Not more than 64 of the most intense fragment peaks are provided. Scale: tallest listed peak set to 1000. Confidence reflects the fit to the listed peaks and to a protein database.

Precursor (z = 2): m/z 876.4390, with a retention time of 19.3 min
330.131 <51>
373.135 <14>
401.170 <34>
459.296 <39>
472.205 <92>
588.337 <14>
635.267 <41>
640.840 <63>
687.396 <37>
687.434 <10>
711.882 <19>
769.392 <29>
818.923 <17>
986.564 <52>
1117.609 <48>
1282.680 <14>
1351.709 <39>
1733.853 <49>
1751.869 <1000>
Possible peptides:
1. DVDAAYMNK[Carbamidomethyl]VELQAK 70%
Assigned peaks: b3 (330.131) | b4 (401.170) | y4 (459.296) | b5 (472.205) | y5 (588.337) | b6 (635.267) | y10++ (640.840) | y6 (687.396) | y12++ (711.882) | y13++ (769.392) | y14++ (818.923) | y8 (986.564) | y9 (1117.609) | y11 (1351.709) | precursor (1751.869)

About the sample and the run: Cleavage enzyme: trypsin. Mass spectrometer used: timsTOF Pro.